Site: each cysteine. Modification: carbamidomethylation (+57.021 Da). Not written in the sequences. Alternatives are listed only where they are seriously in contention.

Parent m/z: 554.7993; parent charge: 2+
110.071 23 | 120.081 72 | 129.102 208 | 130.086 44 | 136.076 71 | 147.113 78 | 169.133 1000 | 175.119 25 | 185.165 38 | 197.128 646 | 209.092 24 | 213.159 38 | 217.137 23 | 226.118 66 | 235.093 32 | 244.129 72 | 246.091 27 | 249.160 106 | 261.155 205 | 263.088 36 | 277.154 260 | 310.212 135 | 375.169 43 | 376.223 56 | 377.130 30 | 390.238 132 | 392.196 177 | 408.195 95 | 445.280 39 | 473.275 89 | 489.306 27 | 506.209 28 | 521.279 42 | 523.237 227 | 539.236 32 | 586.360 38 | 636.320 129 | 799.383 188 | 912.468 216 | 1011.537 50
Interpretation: PVIYIMMNK (prob. 0.99)
Molecular formula: C51H85N11O12S2; Calculated monoisotopic mass: 1107.5821 Da; Precursor error: +1.8 ppm; Intensity explained: 95%; Bond coverage: 8 of 8; Protein match: Rhodopsin (RHO, P02699); Location: 303-311; Organism: Bos taurus; Peptide ends: one end was not made by the enzyme; Residues the ladder does not order: none
Fragment matches:
110.071 23 <n/a> | 120.081 72 <n/a> | 129.102 208 <y1-H2O> | 130.086 44 <y1-NH3> | 136.076 71 <imm Y> | 147.113 78 <y1> | 169.133 1000 <a2> | 175.119 25 <n/a> | 185.165 38 <VI-CO internal> | 197.128 646 <b2> | 209.092 24 <n/a> | 213.159 38 <VI internal> | 217.137 23 <n/a> | 226.118 66 <n/a> | 235.093 32 <MM-CO internal> | 244.129 72 <y2-NH3> | 246.091 27 <MN internal> | 249.160 106 <IY-CO internal> | 261.155 205 <y2> | 263.088 36 <MM internal> | 277.154 260 <IY internal> | 310.212 135 <b3> | 375.169 43 <y3-NH3> | 376.223 56 <VIY internal> | 377.130 30 <MMN internal> | 390.238 132 <IYI internal> | 392.196 177 <y3> | 408.195 95 <YIM internal> | 445.280 39 <a4> | 473.275 89 <b4> | 489.306 27 <VIYI internal> | 506.209 28 <y4-NH3> | 521.279 42 <IYIM internal> | 523.237 227 <y4> | 539.236 32 <YIMM internal> | 586.360 38 <b5> | 636.320 129 <y5> | 799.383 188 <y6> | 912.468 216 <y7> | 1011.537 50 <y8>

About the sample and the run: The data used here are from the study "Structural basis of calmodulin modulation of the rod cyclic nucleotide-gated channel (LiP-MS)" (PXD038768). Sampled organism(s): Bos taurus. Experimental condition: material: rod outer segment membranes. Proteins were proteolysed with trypsin. How were the spectra acquired? On Orbitrap Exploris 480, using HCD.